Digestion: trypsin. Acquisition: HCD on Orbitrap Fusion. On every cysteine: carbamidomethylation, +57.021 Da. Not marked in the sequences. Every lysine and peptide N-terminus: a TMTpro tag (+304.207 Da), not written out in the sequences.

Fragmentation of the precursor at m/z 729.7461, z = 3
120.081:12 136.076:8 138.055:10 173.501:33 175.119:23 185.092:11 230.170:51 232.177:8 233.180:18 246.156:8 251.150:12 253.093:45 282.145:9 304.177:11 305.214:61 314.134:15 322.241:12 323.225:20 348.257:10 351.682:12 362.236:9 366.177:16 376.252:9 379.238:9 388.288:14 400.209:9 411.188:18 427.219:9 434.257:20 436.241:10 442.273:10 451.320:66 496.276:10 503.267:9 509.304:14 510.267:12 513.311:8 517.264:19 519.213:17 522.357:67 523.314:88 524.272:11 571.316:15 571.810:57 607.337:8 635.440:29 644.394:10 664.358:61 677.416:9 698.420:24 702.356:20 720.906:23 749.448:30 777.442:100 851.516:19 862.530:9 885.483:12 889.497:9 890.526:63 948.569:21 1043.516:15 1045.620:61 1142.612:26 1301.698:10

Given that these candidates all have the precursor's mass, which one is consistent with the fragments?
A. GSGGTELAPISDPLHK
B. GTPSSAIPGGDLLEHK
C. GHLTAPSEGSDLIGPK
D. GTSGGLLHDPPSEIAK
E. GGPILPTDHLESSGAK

Best fit: D

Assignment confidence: 99%
Fragment ions: 185.092 internal PS, 251.150 internal LH, 253.093 internal HD, 282.145 internal PPS, 305.214 whole tag, 314.134 internal PSE, 362.236 b1, 366.177 internal LHD, 411.188 internal PPSE, 427.219 internal PSEI, 451.320 y1, 522.357 y2, 523.314 y7^2, 524.272 internal PPSEI, 571.810 b9^2, 607.337 b4, 635.440 y3, 664.358 b5, 749.448 a6, 777.442 b6, 851.516 y5, 862.530 a7, 890.526 b7, 948.569 y6, 1045.620 y7, 1142.612 b9